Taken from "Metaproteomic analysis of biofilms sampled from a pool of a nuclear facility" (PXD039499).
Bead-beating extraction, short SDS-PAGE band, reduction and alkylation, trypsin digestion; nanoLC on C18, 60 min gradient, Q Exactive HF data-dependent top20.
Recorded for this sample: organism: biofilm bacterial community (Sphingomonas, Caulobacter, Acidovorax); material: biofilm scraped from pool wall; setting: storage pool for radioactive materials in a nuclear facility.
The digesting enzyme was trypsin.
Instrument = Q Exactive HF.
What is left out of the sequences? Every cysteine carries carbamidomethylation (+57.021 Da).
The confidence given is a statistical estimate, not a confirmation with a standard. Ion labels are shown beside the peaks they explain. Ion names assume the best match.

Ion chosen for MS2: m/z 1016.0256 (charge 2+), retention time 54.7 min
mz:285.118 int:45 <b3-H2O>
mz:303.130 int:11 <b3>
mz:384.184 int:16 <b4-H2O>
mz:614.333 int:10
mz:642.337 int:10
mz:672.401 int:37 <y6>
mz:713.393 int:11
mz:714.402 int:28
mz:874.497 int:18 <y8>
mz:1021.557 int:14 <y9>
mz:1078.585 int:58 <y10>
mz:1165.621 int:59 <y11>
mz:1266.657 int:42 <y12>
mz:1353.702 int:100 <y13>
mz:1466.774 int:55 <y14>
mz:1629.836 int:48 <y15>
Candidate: SNTVYLSTSGFTTPTVLSR - confident
PTMs: none; Monoisotopic mass: 2030.0320 Da; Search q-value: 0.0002